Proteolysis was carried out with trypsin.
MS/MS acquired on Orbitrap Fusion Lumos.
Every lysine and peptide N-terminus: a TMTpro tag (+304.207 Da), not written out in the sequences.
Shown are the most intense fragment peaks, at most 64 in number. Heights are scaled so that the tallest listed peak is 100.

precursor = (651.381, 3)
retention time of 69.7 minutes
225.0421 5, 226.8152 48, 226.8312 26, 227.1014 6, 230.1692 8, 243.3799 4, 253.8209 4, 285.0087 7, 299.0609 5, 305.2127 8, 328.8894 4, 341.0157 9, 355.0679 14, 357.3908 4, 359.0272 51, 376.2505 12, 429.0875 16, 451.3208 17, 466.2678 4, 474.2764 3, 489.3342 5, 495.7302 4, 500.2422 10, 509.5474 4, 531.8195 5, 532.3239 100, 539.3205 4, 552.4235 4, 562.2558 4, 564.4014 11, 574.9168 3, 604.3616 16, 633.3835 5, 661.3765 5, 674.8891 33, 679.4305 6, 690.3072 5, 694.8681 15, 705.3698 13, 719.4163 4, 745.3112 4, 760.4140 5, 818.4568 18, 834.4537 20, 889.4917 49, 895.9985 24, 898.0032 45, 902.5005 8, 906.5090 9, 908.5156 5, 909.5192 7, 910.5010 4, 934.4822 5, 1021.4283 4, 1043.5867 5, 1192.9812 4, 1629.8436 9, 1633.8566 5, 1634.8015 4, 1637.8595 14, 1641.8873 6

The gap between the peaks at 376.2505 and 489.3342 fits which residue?
Between the peaks lies a gap of 113.0837, matching leucine or isoleucine (L/I), for which the residue mass is 113.0841.

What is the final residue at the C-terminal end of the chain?
K (lysine).

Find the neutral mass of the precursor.
That works out to 1951.121 Da: (m/z − 1.00728) × 3.

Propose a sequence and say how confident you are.
ALDGLDVREDLK
Chance of being right: 99%

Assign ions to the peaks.
mz,ion
451.32,y1+
564.40,y2+
679.43,y3+
532.32,y6++
674.89,y9++
376.25,b1+
489.33,b2+
604.36,b3+
661.38,b4+
889.49,b6+
694.87,b10++
474.28,y5-NH3++
633.38,a4+
500.24,DVRE internal
305.21,cleaved tag

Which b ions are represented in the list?
b1, b2, b3, b4, b6 and b10.